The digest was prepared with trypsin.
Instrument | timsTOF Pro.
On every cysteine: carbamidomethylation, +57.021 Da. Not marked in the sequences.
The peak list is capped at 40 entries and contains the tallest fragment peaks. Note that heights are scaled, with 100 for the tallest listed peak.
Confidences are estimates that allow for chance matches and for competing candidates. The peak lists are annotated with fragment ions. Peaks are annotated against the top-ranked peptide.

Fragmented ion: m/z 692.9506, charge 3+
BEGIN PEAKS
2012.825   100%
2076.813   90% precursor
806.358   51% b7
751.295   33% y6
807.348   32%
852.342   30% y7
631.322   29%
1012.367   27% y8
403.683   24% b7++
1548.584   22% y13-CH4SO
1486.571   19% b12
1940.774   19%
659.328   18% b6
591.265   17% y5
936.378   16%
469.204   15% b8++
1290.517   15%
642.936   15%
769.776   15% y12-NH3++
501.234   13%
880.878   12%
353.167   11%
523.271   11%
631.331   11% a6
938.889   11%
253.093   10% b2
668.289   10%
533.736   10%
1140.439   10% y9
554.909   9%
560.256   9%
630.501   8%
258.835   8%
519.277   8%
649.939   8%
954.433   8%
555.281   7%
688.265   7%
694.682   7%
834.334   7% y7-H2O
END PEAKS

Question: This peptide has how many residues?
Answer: 17 residues.

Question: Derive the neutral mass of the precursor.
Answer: 2075.830 Da. Working: subtract the proton mass 1.00728 from the m/z, then multiply by 3.

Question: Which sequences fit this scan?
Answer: HDVLGHM[+15.9949]MQCTCMGNNR 99%

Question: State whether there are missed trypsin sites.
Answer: No site was missed.